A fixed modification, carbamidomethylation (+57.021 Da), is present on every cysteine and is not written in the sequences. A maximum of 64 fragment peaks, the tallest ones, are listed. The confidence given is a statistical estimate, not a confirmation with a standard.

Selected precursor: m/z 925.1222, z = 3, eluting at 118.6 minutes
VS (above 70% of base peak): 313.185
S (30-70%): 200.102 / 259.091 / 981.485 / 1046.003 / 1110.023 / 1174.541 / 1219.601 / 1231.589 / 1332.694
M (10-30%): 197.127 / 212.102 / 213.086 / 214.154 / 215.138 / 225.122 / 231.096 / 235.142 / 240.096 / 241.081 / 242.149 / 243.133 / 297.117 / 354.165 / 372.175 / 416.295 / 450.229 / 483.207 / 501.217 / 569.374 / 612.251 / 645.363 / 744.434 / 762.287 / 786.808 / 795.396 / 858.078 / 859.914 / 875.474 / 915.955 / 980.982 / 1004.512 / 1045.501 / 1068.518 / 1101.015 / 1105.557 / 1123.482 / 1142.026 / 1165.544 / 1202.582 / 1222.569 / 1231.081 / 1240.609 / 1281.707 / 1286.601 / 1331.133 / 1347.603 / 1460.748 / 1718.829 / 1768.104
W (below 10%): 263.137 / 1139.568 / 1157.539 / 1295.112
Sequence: IAQLEEELEEEQINTEMVNDRLK
Confidence: 0.99
Close rivals: none close
Modifications: none
Molecular formula: C116H193N31O45S
Calculated monoisotopic mass: 2772.3488 Da
Precursor mass error: -1.4 ppm
Taxon: Sparus aurata
Observed mass: 2772.345 Da
Assignments: 416.295: y3, 645.363: y5, 744.434: y6, 875.474: y7, 1004.512: y8, 1105.557: y9, 1219.601: y10, 1332.694: y11, 1460.748: y12, 795.396: y13++, 1718.829: y14, 859.914: y14++, 980.982: y16++, 1045.501: y17++, 1110.023: y18++, 1174.541: y19++, 1231.081: y20++, 1295.112: y21++, 313.185: b3, 1202.582: y10-NH3, 1101.015: y18-H2O++, 1165.544: y19-H2O++, 1222.569: y20-NH3++, 1286.601: y21-NH3++, 200.102: int(AQ), 213.086: int(TE-H2O), 214.154: int(QL-CO), 215.138: int(LE-CO), 225.122: int(LE-H2O), 231.096: int(TE), 241.081: int(EE-H2O), 242.149: int(QL), 243.133: int(LE), 259.091: int(EE), 354.165: int(LEE-H2O), 372.175: int(LEE), 501.217: int(LEEE), 1046.003: y17++ isotope, 1231.589: y20++ isotope

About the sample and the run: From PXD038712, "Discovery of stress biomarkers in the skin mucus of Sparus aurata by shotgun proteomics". The sample originates from Sparus aurata. Recorded for this sample: material: skin mucus; treatment: hypoxia. The proteins underwent trypsin digestion. Instrument: Q Exactive.